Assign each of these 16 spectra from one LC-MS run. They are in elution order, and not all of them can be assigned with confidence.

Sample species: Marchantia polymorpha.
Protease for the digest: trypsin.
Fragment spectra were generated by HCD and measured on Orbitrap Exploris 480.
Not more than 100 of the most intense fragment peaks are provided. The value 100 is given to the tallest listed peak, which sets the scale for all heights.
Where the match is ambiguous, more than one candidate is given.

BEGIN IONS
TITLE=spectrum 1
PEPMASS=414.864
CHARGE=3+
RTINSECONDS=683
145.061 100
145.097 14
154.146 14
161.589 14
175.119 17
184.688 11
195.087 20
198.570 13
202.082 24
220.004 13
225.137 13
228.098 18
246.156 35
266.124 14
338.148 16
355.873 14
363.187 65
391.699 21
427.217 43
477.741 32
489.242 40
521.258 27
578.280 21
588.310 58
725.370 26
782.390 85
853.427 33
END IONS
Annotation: no ion series assigned
Likeliest peptide: none found

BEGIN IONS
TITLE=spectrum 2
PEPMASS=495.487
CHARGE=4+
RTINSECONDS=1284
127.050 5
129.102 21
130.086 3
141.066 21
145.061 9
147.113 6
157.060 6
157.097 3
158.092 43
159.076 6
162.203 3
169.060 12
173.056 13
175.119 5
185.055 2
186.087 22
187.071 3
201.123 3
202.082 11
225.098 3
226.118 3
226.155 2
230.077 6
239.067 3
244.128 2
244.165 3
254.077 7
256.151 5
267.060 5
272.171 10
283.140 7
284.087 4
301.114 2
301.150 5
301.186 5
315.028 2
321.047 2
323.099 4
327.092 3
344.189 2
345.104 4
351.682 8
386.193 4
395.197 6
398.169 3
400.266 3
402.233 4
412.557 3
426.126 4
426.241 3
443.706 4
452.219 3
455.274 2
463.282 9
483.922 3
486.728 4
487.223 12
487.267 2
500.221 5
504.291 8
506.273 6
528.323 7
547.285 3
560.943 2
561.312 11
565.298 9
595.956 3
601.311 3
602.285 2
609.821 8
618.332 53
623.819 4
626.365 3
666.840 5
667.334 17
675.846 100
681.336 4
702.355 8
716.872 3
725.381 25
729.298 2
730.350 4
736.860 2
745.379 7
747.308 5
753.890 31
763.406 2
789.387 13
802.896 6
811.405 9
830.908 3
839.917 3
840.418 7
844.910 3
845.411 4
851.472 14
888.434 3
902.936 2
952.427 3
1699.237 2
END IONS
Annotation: no ion series assigned
Likeliest peptide: no peptide assigned

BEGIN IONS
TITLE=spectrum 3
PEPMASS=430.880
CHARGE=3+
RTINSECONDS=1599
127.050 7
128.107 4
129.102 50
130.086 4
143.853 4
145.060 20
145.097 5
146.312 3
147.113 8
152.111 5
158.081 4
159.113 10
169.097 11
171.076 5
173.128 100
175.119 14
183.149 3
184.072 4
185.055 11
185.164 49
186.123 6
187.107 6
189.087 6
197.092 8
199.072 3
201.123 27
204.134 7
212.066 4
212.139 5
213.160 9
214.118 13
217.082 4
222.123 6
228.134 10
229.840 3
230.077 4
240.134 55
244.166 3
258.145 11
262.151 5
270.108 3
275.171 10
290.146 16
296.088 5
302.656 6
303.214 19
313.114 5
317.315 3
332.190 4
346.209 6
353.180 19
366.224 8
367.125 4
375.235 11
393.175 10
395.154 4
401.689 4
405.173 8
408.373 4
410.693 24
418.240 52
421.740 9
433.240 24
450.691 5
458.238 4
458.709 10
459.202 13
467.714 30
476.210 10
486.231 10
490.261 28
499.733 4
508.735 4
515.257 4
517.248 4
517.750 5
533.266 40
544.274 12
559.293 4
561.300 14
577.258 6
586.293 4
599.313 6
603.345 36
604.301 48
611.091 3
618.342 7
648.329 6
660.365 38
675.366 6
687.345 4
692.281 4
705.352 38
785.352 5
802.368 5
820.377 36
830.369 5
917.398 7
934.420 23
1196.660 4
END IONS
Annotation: no ion series assigned
Likeliest peptide: no confident match

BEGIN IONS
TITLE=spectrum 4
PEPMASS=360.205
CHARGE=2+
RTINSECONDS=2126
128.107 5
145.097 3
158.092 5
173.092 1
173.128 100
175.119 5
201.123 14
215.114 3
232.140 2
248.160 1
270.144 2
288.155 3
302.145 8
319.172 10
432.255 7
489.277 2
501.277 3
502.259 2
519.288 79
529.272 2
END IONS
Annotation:
m/z 158.092: y1-NH3
m/z 173.128: a2
m/z 175.119: y1
m/z 201.123: b2
m/z 215.114: y2-NH3
m/z 232.140: y2
m/z 270.144: b3-H2O
m/z 288.155: b3
m/z 302.145: y3-NH3
m/z 319.172: y3
m/z 432.255: y4
m/z 501.277: y5-H2O
m/z 502.259: y5-NH3
m/z 519.288: y5
Likeliest peptide: SISLSGR, high
Modified residues: none

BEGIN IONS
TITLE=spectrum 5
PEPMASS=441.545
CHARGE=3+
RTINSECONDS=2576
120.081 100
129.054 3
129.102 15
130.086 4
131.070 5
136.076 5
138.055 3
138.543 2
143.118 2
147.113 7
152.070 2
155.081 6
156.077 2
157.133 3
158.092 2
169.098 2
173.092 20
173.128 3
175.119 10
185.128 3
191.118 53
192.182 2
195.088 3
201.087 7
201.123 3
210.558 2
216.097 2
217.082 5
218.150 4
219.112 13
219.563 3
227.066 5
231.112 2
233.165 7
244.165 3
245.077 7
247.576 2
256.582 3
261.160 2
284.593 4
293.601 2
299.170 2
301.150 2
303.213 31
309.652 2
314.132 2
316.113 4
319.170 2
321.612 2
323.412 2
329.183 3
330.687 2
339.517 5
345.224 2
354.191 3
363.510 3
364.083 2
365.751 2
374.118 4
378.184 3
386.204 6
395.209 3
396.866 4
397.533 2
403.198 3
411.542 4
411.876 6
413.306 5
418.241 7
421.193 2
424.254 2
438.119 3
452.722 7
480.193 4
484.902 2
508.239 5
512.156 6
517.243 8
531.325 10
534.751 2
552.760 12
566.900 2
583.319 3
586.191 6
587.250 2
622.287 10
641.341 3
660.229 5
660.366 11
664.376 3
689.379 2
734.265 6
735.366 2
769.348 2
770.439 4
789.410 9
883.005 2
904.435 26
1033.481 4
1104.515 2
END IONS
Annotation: no ion series assigned
Likeliest peptide: unassigned

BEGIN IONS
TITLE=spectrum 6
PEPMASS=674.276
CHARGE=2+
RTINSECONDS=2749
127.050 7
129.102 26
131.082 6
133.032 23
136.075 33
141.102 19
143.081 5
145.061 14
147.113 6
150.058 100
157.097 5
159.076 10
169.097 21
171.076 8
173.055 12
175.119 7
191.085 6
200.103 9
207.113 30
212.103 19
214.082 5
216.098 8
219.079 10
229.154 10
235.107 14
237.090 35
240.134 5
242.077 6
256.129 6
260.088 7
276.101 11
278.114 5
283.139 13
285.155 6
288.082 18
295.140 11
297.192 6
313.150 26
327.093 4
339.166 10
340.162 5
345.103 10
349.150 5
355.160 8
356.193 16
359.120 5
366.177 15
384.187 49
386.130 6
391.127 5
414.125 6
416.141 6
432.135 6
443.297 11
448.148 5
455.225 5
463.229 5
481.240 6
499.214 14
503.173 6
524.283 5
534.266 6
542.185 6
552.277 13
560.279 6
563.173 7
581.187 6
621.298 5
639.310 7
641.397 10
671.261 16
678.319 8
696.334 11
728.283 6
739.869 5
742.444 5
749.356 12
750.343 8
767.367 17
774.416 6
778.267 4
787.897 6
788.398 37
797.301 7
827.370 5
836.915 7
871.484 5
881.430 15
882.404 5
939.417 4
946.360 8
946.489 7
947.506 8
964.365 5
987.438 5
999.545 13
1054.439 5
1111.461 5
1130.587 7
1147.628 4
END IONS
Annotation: no ion series assigned
Likeliest peptide: none found
Several fragments fit a peptide of similar m/z: AYNPAADSTMGAETPTPAKK (3+), giving y1 147.113, b2 235.107, b3 349.150, y4 443.297, y6 641.397, y7 742.444, y8 871.484, y10 999.545, y11 1130.587

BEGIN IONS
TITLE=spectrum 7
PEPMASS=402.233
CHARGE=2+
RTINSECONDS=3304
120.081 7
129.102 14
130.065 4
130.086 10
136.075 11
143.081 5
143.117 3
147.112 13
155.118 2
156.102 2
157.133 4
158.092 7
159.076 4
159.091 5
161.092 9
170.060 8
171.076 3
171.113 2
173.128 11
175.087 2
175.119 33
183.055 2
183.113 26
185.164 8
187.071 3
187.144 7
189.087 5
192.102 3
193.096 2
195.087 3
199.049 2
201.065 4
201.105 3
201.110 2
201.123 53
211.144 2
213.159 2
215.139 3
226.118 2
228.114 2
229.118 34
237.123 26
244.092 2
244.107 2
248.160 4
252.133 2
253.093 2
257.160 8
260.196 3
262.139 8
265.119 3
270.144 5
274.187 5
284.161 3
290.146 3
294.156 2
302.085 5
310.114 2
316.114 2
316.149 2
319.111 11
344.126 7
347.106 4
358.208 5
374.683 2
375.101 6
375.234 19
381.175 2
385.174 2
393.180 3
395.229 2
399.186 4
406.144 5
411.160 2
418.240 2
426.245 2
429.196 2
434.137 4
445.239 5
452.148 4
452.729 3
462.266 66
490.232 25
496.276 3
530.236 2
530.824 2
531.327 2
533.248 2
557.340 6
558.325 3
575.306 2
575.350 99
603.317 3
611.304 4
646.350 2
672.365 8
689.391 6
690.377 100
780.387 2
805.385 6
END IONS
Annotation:
m/z 158.092: y1-NH3
m/z 161.092: int. ST-CO
m/z 171.076: int. ST-H2O
m/z 175.119: y1
m/z 189.087: int. ST
m/z 201.123: a2
m/z 229.118: b2
m/z 257.160: y2-NH3
m/z 274.187: y2
m/z 316.149: int. DLS
m/z 358.208: y3-NH3
m/z 375.234: y3
m/z 445.239: y4-NH3
m/z 462.266: y4
m/z 557.340: y5-H2O
m/z 558.325: y5-NH3
m/z 575.350: y5
m/z 672.365: y6-H2O
m/z 690.377: y6
Likeliest peptide: LDLSTVR, very high
Modified residues: none

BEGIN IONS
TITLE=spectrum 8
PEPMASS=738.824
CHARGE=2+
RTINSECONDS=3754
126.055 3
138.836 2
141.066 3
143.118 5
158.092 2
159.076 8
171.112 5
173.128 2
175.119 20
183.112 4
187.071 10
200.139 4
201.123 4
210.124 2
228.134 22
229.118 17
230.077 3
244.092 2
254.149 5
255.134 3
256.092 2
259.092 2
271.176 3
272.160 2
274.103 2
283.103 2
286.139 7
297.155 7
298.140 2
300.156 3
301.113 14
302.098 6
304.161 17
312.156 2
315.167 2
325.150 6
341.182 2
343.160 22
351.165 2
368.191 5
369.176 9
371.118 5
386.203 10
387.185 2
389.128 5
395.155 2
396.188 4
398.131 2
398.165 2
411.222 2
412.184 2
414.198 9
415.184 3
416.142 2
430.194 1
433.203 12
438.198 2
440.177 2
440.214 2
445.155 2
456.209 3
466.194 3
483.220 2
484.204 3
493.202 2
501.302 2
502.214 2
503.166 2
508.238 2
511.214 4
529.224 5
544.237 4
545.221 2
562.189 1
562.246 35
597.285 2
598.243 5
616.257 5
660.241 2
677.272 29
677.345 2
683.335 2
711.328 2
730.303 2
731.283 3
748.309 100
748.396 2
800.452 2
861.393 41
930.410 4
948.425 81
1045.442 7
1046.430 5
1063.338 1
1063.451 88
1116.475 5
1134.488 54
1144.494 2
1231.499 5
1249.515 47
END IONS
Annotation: no ion series assigned
Likeliest peptide: no peptide assigned

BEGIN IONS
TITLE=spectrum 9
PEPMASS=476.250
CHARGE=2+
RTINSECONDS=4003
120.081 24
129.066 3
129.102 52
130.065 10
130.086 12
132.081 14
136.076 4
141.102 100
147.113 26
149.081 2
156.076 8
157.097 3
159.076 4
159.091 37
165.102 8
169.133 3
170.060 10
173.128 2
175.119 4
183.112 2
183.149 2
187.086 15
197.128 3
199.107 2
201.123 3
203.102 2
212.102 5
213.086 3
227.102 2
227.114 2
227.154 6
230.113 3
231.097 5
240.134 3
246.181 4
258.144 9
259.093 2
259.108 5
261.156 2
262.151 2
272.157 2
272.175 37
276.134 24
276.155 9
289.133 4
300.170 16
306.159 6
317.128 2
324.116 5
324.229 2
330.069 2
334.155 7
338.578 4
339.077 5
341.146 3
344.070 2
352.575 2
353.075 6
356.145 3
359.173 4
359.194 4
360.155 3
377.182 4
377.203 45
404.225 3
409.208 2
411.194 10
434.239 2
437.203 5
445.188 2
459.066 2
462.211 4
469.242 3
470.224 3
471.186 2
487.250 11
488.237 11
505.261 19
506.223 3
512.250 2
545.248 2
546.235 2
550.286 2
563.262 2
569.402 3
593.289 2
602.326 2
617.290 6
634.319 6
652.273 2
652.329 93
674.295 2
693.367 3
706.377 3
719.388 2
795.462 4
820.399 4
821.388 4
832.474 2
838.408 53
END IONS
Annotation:
m/z 120.081: F immonium
m/z 129.102: y1-H2O
m/z 130.086: y1-NH3
m/z 147.113: y1
m/z 159.091: W immonium
m/z 203.102: int. TE-CO
m/z 212.102: int. QT-H2O
m/z 213.086: int. TE-H2O
m/z 230.113: int. QT
m/z 231.097: int. TE
m/z 258.144: y2-H2O
m/z 272.175: a2
m/z 276.134: int. FQ
m/z 276.155: y2
m/z 300.170: b2
m/z 306.159: int. WF-CO
m/z 334.155: int. WF
m/z 359.173: int. FQT-H2O
m/z 359.194: y3-H2O
m/z 377.182: int. FQT
m/z 377.203: y3
m/z 411.194: y6-NH3^2+
m/z 462.211: int. WFQ
m/z 487.250: y4-H2O
m/z 488.237: y4-NH3
m/z 505.261: y4
m/z 506.223: int. FQTE
m/z 563.262: int. WFQT
m/z 634.319: y5-H2O
m/z 652.329: y5
m/z 820.399: y6-H2O
m/z 821.388: y6-NH3
m/z 838.408: y6
Likeliest peptide: IWFQTEK, very high
Modified residues: none

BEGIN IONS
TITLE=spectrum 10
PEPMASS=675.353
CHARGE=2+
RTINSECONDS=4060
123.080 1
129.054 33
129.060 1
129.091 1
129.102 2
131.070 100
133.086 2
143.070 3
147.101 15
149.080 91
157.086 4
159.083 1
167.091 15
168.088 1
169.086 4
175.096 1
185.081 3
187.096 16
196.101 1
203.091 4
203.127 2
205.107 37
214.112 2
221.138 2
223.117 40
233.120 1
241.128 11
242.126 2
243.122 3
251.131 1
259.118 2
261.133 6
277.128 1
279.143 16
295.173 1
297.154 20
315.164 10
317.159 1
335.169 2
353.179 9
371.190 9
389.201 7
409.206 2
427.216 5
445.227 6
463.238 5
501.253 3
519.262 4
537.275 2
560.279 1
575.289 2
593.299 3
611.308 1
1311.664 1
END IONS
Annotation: no ion series assigned
Likeliest peptide: none found

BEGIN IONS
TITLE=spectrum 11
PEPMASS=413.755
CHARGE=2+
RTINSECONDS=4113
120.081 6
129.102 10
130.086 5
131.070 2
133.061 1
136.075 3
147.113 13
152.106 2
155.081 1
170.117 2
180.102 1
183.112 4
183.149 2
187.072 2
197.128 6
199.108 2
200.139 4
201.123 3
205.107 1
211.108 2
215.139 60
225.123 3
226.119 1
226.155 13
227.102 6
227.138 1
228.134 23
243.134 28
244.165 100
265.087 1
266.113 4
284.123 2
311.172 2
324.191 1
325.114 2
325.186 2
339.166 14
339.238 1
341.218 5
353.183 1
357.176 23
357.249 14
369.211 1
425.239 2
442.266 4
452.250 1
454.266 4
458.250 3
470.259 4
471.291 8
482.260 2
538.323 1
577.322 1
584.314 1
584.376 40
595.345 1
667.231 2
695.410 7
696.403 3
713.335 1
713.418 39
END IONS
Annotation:
m/z 129.102: y1-H2O
m/z 130.086: y1-NH3
m/z 147.113: y1
m/z 215.139: a2
m/z 225.123: b2-H2O
m/z 243.134: b2
m/z 325.186: int. LNP
m/z 339.238: y3-H2O
m/z 341.218: int. ILN
m/z 357.249: y3
m/z 442.266: a4
m/z 452.250: b4-H2O
m/z 454.266: y4-NH3
m/z 470.259: b4
m/z 471.291: y4
m/z 584.376: y5
Likeliest peptide: EILNPIK, very low; else EILNIPK, very low; else IELNPIK, very low

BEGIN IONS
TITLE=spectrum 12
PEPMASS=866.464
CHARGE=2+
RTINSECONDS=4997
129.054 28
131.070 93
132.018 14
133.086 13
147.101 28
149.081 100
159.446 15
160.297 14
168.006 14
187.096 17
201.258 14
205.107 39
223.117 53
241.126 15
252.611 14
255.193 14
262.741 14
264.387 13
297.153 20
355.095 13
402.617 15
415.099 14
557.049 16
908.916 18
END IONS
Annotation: no ion series assigned
Likeliest peptide: no peptide assigned

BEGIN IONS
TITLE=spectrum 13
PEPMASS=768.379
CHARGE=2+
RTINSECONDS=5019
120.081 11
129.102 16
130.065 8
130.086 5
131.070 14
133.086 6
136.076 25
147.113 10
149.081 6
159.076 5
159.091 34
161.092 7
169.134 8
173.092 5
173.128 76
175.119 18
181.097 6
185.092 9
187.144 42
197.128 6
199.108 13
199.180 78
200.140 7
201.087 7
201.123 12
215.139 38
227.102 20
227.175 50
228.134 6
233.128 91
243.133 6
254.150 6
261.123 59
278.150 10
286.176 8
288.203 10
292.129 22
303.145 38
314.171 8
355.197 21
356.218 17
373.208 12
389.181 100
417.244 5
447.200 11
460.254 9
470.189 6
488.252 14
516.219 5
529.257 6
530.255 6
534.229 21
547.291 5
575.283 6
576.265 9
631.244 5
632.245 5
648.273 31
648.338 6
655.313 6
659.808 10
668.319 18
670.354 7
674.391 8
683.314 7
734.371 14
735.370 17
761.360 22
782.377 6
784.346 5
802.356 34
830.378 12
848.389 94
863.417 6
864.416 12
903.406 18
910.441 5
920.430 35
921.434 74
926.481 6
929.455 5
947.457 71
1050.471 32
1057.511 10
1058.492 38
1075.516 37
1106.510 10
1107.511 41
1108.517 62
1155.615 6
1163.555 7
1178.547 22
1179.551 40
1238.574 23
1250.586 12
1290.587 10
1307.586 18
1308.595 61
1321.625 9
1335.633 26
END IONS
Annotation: no ion series assigned
Likeliest peptide: unidentified
Several fragments fit a peptide of similar m/z: LIEAWGESTEELR (2+), giving y1 175.119, b2 227.175, y2 288.203, b3 356.218, y3 417.244, b6 670.354, y6 734.371, y8 920.430, y9 1106.510

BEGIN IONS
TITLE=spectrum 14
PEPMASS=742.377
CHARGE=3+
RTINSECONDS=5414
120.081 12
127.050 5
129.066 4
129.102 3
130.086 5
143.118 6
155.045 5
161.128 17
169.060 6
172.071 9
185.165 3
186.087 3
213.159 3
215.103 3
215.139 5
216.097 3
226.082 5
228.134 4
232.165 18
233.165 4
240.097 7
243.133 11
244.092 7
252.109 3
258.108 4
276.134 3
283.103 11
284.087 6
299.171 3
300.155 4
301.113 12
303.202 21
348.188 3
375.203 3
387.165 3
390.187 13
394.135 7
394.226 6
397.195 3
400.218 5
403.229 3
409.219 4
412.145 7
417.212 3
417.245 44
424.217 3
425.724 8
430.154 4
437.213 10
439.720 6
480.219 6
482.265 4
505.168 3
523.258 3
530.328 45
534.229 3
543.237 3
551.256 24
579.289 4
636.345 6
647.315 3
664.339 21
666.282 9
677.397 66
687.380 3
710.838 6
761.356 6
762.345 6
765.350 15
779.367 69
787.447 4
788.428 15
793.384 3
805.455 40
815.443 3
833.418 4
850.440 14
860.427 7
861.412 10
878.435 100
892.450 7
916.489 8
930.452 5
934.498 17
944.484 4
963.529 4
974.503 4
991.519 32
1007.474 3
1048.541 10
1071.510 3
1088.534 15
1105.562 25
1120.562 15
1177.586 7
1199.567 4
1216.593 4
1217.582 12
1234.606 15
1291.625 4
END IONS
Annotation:
m/z 129.102: y1-H2O
m/z 130.086: y1-NH3
m/z 216.097: a2
m/z 226.082: b2-H2O
m/z 244.092: b2
m/z 439.720: b8^2+
m/z 480.219: b4
m/z 666.282: b6
m/z 765.350: b7
m/z 850.440: a8
m/z 860.427: b8-H2O
m/z 861.412: b8-NH3
m/z 878.435: b8
m/z 991.519: y18^2+
m/z 1048.541: b10
m/z 1177.586: y10
Likeliest peptide: QDHVDAVLGLM(+15.99)DRLGHPAHK, very low; else QDHVDAVLLGM(+15.99)DRLGHPAHK, very low

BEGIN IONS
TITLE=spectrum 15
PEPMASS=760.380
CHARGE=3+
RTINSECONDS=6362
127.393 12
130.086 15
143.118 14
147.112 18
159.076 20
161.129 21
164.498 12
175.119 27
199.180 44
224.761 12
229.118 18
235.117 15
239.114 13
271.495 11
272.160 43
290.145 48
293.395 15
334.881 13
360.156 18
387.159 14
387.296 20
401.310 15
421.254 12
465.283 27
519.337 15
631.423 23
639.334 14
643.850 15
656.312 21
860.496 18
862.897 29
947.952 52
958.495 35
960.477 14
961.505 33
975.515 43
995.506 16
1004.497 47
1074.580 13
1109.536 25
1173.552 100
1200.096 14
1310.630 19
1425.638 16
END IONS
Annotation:
m/z 159.076: b2
m/z 175.119: y1
m/z 229.118: int. ID
m/z 235.117: int. HP
m/z 272.160: b3
m/z 290.145: y2
m/z 387.159: y3-H2O
m/z 862.897: y15^2+
m/z 947.952: y17^2+
m/z 995.506: b19^2+
m/z 1004.497: y18^2+
m/z 1173.552: y10
m/z 1310.630: y11
m/z 1425.638: y12
Likeliest peptide: TGILGIEAVDHPNEMALIDDR, high
Modified residues: none

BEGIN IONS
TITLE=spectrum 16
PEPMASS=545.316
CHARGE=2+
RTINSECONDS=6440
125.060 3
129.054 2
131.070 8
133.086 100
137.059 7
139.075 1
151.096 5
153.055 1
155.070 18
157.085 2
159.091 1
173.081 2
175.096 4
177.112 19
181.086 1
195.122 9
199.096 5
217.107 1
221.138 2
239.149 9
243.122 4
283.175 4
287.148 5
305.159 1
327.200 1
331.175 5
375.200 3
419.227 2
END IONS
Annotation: no ion series assigned
Likeliest peptide: no peptide assigned